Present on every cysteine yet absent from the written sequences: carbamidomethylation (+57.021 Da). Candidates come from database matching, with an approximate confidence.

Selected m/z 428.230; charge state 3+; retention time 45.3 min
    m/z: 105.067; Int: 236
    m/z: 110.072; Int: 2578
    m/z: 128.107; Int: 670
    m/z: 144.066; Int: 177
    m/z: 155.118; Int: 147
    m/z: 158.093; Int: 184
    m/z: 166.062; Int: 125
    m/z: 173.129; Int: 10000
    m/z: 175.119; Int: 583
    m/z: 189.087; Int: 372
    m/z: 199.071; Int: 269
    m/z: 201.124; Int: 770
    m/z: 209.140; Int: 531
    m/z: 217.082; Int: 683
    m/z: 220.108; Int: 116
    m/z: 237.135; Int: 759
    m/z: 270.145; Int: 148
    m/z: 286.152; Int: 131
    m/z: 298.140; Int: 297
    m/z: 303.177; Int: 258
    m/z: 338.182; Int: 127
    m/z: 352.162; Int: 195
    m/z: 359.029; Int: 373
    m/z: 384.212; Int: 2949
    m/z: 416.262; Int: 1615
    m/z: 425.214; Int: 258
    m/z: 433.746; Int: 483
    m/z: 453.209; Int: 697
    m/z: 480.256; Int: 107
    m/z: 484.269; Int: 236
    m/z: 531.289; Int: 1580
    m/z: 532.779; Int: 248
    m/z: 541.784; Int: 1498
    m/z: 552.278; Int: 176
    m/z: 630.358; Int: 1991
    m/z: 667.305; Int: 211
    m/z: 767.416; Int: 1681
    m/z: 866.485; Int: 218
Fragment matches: 110.072 Imm-H, 158.093 y1-NH3, 173.129 a2, 175.119 y1, 189.087 internal DT-CO, 199.071 internal DT-H2O, 201.124 b2, 209.140 internal VH-CO, 217.082 internal DT, 237.135 internal VH, 286.152 y3-NH3, 298.140 b3-H2O, 303.177 y3, 338.182 internal TVH, 352.162 internal HVD, 384.212 y7++, 416.262 y4, 433.746 y8++, 453.209 internal DTVH, 484.269 y9++, 531.289 y5, 532.779 y10-H2O++, 541.784 y10++, 630.358 y6, 767.416 y7, 866.485 y8
Possible peptides: {"SIDTVHVDLGAR": "99%"}
Modified residues: none
Chemical formula: C54H91N17O19
Matched intensity: 92%
From protein: 3-dehydroquinate synthase (aroB, A1B1J4)
Organism: Paracoccus denitrificans
Residues whose order the peaks leave open: S1-I2, G10-A11

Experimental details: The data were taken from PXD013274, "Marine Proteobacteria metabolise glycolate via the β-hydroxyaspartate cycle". Sample species: Paracoccus denitrificans PD1222. Conditions of this sample: strain: PD1222; material: cells; time: mid-exponential phase; extract: SDS lysate, tryptic peptides (SP3). Enzymatic digestion was performed using trypsin. The instrument was Q Exactive.